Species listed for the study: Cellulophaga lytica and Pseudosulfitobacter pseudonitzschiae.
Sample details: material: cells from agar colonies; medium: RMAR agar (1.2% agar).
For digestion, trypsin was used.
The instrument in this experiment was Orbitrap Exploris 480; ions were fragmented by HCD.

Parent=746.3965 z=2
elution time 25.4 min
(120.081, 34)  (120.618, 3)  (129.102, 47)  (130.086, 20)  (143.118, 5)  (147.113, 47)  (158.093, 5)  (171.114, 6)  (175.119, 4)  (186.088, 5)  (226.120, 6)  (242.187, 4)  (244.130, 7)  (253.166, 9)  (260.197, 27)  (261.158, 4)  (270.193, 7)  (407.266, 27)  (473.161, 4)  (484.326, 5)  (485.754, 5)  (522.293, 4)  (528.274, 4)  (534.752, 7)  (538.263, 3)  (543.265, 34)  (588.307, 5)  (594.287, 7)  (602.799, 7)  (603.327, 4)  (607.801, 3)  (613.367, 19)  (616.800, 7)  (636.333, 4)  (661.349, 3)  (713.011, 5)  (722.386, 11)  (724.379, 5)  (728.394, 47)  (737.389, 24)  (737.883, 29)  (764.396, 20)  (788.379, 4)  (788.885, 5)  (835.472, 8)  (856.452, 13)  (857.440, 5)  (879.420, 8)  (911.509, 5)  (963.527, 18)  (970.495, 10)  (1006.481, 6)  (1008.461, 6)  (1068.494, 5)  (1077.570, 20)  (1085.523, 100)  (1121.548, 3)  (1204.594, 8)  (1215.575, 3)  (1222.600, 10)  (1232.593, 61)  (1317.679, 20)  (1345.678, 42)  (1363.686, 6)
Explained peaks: y1+ = 147.113, y2+ = 260.197, y3+ = 407.266, y4+ = 522.293, y5+ = 636.333, y6+ = 764.396, y7+ = 879.420, y8+ = 1008.461, y9+ = 1121.548, y10+ = 1222.600, b2+ = 270.193, b4+ = 484.326, b5+ = 613.367, b6+ = 728.394, b7+ = 856.452, b8+ = 970.495, b8++ = 485.754, b9+ = 1085.523, b9++ = 543.265, b10+ = 1232.593, b10++ = 616.800, b11+ = 1345.678, y1-H2O+ = 129.102, y1-NH3+ = 130.086, y2-H2O+ = 242.187, y10-H2O+ = 1204.594, y10-H2O++ = 602.799, b2-NH3+ = 253.166, b9-NH3+ = 1068.494, b9-NH3++ = 534.752, b10-NH3+ = 1215.575, a11+ = 1317.679, precursor-H2O++ = 737.389, precursor-NH3++ = 737.883, internal FL = 261.158, internal DQND = 473.161, F immonium = 120.081
Leading candidate: LRTLEDQNDFLK - 99%
PTMs: none; Molecular formula: C65H106N18O22; Mass error: +3.7 ppm; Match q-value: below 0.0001; From protein: OmpA/MotB domain protein (Celly_2774, F0RB14); Position in protein: 61-72
Probable co-eluting peptide: VADKNGAIALEFSR [z=2] - b2+ = 171.114, y1+ = 175.119, y4+ = 538.263, y6+ = 722.386, y7+ = 835.472, y9+ = 963.527, y10+ = 1077.570